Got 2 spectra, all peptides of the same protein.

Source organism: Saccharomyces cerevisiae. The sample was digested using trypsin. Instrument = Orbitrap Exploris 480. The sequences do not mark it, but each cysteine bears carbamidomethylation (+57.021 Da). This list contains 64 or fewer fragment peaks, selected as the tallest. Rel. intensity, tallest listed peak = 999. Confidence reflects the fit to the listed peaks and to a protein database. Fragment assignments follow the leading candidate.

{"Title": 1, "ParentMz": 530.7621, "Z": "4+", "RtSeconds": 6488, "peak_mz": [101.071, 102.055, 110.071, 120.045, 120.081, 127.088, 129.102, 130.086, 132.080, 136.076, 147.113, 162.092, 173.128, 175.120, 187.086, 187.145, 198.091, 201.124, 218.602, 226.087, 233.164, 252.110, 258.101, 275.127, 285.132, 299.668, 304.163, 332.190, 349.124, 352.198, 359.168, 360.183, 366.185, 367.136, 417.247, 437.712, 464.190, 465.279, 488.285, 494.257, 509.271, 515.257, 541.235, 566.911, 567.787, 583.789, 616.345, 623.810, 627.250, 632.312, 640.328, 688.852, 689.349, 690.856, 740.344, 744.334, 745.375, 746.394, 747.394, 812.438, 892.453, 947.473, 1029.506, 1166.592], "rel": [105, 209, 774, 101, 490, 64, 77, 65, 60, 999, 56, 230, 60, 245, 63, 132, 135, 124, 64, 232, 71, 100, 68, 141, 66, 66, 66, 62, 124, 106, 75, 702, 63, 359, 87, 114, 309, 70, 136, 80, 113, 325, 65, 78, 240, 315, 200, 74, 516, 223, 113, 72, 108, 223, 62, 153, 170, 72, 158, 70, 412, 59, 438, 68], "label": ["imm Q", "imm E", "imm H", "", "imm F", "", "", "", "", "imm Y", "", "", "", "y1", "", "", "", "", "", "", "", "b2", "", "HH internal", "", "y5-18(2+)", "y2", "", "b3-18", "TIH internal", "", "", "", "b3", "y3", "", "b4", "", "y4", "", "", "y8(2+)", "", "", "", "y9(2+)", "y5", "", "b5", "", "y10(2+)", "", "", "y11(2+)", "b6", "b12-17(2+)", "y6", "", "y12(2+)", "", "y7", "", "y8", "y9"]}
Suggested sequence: HNDPYITIHHFEQAIER [99%]

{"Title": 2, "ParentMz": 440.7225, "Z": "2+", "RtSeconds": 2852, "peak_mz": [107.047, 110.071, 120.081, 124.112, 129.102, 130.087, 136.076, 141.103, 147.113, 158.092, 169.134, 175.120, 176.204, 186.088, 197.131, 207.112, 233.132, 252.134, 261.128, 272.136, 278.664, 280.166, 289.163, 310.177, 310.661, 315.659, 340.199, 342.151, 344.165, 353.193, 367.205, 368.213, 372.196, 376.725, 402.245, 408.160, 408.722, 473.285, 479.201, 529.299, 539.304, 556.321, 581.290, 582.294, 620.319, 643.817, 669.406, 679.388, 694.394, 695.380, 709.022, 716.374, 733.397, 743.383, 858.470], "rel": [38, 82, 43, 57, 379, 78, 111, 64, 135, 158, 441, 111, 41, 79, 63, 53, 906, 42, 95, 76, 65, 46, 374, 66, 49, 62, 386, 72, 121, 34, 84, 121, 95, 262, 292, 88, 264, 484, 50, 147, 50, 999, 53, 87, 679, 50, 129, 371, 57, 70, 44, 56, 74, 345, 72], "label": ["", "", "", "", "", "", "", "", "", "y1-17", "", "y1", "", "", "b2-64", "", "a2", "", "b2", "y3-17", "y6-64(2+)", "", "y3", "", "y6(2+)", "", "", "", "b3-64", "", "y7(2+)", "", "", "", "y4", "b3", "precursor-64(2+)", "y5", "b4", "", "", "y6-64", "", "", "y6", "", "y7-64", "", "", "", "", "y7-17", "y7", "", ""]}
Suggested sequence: M[Oxidation]IM[Oxidation]ALGGR [99%]

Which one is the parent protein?
Mitochondrial inner membrane m-AAA protease component YTA10 (AFG3, P39925).

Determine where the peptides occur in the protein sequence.
HNDPYITIHHFEQAIER (519-535), MIMALGGR (610-617).

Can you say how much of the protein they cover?
A total of 25 of 761 residues (3%).